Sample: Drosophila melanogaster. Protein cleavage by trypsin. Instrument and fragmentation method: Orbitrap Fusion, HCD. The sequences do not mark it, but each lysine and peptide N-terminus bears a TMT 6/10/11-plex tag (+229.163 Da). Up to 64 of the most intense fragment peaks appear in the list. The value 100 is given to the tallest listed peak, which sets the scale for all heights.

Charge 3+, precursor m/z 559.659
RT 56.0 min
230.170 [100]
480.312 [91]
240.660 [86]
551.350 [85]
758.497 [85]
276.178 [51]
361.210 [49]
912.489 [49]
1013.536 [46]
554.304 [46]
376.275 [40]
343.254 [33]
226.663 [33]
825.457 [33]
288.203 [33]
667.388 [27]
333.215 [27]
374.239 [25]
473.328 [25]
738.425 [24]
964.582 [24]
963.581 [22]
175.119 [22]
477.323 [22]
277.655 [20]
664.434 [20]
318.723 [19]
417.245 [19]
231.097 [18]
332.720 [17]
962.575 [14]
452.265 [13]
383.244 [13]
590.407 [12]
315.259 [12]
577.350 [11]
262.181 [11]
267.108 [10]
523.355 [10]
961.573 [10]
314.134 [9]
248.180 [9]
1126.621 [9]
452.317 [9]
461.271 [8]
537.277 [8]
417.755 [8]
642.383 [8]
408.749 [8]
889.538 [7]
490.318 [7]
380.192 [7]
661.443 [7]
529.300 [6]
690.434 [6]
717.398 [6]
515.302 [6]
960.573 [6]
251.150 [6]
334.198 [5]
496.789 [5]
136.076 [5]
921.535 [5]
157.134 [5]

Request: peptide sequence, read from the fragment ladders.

The neutral mass calculated from the precursor m/z 559.659 and charge 3+ is 1675.955 Da.

Stepping through the y ions from the C-terminus, beginning from water plus a proton (19.018):
y1 175.119: +156.101 = R
y2 288.203: +113.084 = L/I
y3 417.245: +129.042 = E
y4 554.304: +137.059 = H
y5 667.388: +113.084 = L/I
y6 738.425: +71.037 = A
y7 825.457: +87.032 = S
y8 912.489: +87.032 = S
y9 1013.536: +101.047 = T
y10 1126.621: +113.085 = L/I
Remainder from the last y ion to MH+: 550.34 = an unread stretch

The b series goes from the N-terminus, and its starting value is a proton (1.007):
b1 343.254: +342.247 = L/I with the terminal +229.16
b2 480.312: +137.058 = H
b3 551.350: +71.038 = A
b4 664.434: +113.084 = L/I

Matched peptide: LHALTSSALHELR. Calculated mass: 1675.957 Da. Note that the steps do not separate L from I.

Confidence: high, 99%
Fragment annotation:
m/z 175.119: y1
m/z 230.170: intact tag
m/z 240.660: b2^2+
m/z 251.150: int LH
m/z 267.108: int HE
m/z 276.178: b3^2+
m/z 277.655: y4^2+
m/z 288.203: y2
m/z 315.259: a1
m/z 332.720: b4^2+
m/z 334.198: y5^2+
m/z 343.254: b1
m/z 374.239: b5-H2O^2+
m/z 380.192: int LHE
m/z 383.244: b5^2+
m/z 417.245: y3
m/z 417.755: b6-H2O^2+
m/z 452.317: a2
m/z 461.271: b7-H2O^2+
m/z 480.312: b2
m/z 496.789: b8-H2O^2+
m/z 523.355: a3
m/z 537.277: y4-NH3
m/z 551.350: b3
m/z 554.304: y4
m/z 664.434: b4
m/z 667.388: y5
m/z 738.425: y6
m/z 825.457: y7
m/z 912.489: y8
m/z 921.535: b7-H2O
m/z 1013.536: y9
m/z 1126.621: y10